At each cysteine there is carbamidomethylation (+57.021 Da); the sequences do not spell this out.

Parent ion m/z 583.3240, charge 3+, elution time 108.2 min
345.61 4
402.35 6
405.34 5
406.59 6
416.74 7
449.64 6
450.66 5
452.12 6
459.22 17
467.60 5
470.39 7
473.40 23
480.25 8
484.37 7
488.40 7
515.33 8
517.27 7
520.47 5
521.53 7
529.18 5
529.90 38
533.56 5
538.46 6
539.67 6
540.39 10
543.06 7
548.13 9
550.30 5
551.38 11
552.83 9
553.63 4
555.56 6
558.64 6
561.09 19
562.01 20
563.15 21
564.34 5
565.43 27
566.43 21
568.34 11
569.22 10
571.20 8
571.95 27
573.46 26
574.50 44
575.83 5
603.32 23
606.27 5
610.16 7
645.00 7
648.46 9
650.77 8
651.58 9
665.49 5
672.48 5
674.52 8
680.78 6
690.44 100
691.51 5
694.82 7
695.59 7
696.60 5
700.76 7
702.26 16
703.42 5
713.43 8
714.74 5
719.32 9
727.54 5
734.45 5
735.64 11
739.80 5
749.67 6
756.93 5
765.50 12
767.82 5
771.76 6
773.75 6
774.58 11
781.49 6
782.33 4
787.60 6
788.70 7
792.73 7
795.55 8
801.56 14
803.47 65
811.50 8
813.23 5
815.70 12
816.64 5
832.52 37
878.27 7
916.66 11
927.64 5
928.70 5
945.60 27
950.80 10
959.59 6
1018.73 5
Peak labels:
  488.40 y_4
  603.32 y_5
  690.44 y_6
  803.47 y_7
  916.66 y_8
  515.33 y_9++
  774.58 y_13++
  719.32 b_6
  832.52 b_7
  945.60 b_8
  473.40 b_8++
  529.90 b_9++
  573.46 b_10++
  801.56 b_14++
  691.51 y_6 M+1
Ranking:
  VTEAFK(carb)IILSDQNVK - 90%
Modifications: carbamylation on K6
Molecular formula: C78H130N20O25
Theoretical neutral mass: 1746.9516 Da
Explained intensity: 36%
Backbone bonds with an ion: 8 of 14
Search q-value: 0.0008
Protein's organism: Bacillus subtilis

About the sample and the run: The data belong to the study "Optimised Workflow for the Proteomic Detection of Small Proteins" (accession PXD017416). The analysed material came from Bacillus subtilis subsp. subtilis str. 168. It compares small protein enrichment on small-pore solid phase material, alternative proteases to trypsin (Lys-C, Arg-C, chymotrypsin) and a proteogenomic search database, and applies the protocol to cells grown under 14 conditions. Sample conditions: strain: 168 trp+; material: cells; extract: Lys-C digest; method: LTQ Orbitrap Elite, CID. The protein sample was treated with trypsin for digestion. The peptide ions were fragmented by CID. Expect fragment mass errors of up to 0.5 m/z.